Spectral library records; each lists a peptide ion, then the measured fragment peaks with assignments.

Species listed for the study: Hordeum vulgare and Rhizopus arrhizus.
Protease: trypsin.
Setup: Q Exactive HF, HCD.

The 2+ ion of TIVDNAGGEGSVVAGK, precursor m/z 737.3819
110.071	12	?
129.066	4	internal-AG
129.102	12	y1-H2O
130.086	8	y1-NH3
133.060	16	?
142.123	5	?
143.118	6	internal-VA-CO
147.112	10	y1
153.066	4	?
155.081	4	?
160.069	3	?
169.098	3	?
171.114	4	internal-VA
187.144	100	a2
187.163	4	?
201.122	3	?
204.134	16	y2
209.056	5	?
210.086	3	?
211.326	8	?
211.348	7	?
213.160	3	internal-IV
214.119	3	?
215.102	4	internal-VD
215.139	60	b2
224.104	4	?
226.081	5	internal-GGE-H2O
226.118	8	?
227.066	7	?
230.077	6	internal-DN
244.093	19	internal-GGE
275.171	24	y3
302.280	4	?
302.313	6	?
309.155	3	?
314.206	4	b3
329.147	4	internal-VDN
337.188	3	?
341.108	7	?
347.191	3	?
358.135	4	internal-DNAG
374.240	16	y4
384.148	3	?
400.181	5	internal-VDNA
473.306	5	y5
526.248	5	b5-NH3
529.930	3	?
540.238	3	?
560.336	4	y6
617.360	13	y7
657.345	3	?
658.330	4	?
769.303	5	?
803.422	6	y9
805.946	4	?
860.445	31	y10
931.473	11	y11
1045.509	9	y12
1143.516	4	y13-NH3
1160.552	15	y13
1161.530	5	?
1244.295	3	?
1259.615	10	y14
1259.928	3	?
Posterior probability: 99%

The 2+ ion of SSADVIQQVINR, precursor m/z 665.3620
92.400	16	?
101.071	20	imm. Q
102.056	17	?
120.081	24	?
127.555	16	?
129.102	23	?
136.076	57	?
147.113	19	?
157.059	17	b2-H2O
175.073	27	b2
175.119	35	y1
216.023	17	?
228.099	25	b3-H2O
264.476	18	?
274.103	20	internal-SAD
289.161	17	y2
302.285	53	?
327.165	20	?
343.124	21	b4-H2O
361.135	52	b4
365.020	20	?
402.246	31	y3
417.025	18	?
432.208	19	a5
460.202	23	b5
530.757	35	?
629.367	27	y5
757.429	66	y6
870.513	100	y7
969.581	27	y8
Posterior probability: 99%

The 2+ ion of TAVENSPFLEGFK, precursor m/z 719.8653
101.071	8	?
102.055	2	imm. E
120.081	4	imm. F
129.102	5	y1-H2O
130.086	4	y1-NH3
136.076	2	?
143.118	6	internal-AV-CO
145.084	3	?
145.097	57	a2
147.113	9	y1
155.081	2	b2-H2O
171.112	4	internal-AV
173.092	100	b2
173.105	2	?
201.123	13	internal-VE-CO
202.082	3	internal-NS
209.971	9	?
217.133	6	internal-PF-CO
226.082	3	internal-EN-H2O
226.117	3	?
227.139	12	?
229.118	20	internal-VE
234.136	2	?
244.093	3	internal-EN
245.128	5	internal-PF
254.150	3	b3-H2O
272.160	17	b3
284.123	2	?
294.181	3	y2
298.138	2	?
300.153	3	internal-AVE
302.295	5	?
304.129	2	?
313.113	3	?
330.216	2	?
343.159	4	internal-VEN
351.202	22	y3
354.176	3	?
358.210	4	internal-PFL
363.178	2	?
401.204	6	b4
430.192	3	internal-VENS
462.233	6	y4-H2O
480.247	13	y4
487.257	5	internal-PFLE
498.217	3	b5-NH3
557.241	2	?
593.331	13	y5
663.346	2	?
671.300	3	?
707.339	2	?
740.396	4	y6
837.450	43	y7
906.470	4	y8-H2O
924.485	22	y8
925.477	7	?
1020.508	2	y9-H2O
1021.493	8	y9-NH3
1038.526	31	y9
1149.560	11	y10-H2O
1150.539	6	y10-NH3
1151.504	2	?
1167.563	26	y10
1266.638	8	y11
Posterior probability: 99%

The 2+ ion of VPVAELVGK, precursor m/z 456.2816
70.066	100	imm. P
72.081	45	imm. V
84.081	12	imm. K-NH3
86.097	20	imm. L/I
88.862	4	?
98.060	4	?
102.091	3	?
102.188	3	?
110.372	4	?
120.081	10	?
129.102	10	y1-H2O
130.086	4	y1-NH3
136.076	5	?
139.982	4	?
147.112	6	y1
169.133	33	a2
197.128	12	b2
204.133	11	y2
207.112	10	?
210.669	18	?
233.869	4	?
291.955	4	?
301.970	6	?
314.168	5	internal-AEL
430.230	5	?
616.367	11	y6
715.425	6	y7
Posterior probability: 95%